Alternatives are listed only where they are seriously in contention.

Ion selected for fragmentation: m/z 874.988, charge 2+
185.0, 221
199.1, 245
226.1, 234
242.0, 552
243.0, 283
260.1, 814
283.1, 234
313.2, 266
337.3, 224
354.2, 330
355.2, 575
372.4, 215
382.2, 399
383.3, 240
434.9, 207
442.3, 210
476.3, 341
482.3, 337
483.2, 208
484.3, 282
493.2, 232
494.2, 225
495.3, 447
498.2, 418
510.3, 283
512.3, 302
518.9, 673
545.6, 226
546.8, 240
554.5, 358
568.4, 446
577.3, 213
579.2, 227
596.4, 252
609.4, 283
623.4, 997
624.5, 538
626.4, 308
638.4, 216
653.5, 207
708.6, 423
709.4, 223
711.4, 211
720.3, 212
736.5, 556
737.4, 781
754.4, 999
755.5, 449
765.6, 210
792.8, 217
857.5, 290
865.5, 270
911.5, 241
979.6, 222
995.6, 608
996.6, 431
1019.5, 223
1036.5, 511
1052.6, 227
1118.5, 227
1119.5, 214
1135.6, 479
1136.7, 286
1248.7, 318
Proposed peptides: {"LAQANQQPQGVLQLLQ": "very strong"}
Calculated mass: 1747.9581 Da | Backbone bonds with an ion: 10 of 15 | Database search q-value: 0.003 | Order taken from the database: L1-A2, A4-N5, P8-Q9, Q13-L14, L15-Q16
Matched peaks: b7 at 754.4, y2 at 260.1, b7-NH3 at 737.4, y9 at 995.6, y3-H2O at 355.2, y2-H2O at 242.0, b10 at 1036.5, b11 at 1135.6, b7 iso1 at 755.5, y9 iso1 at 996.6, b5 at 498.2, b12 at 1248.7, b6 at 626.4, b11 iso1 at 1136.7, b6-NH3 at 609.4, y4-NH3 at 484.3, b3 at 313.2, y5-H2O at 596.4, b11-NH3 at 1118.5, b10-NH3 at 1019.5, b9 at 979.6, b2 at 185.0

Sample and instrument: Experimental condition: organism: enrichment culture (Acetobacterium wieringae and Comamonas sp.); material: cells; medium: H2/bicarbonate minimal medium; treatment: no isoprene; time: 10 days. The digestion used trypsin. The fragmentation method was HCD, and the measurements were made on Orbitrap Fusion Lumos. Fragment masses are of low resolution, good to about 0.5 m/z.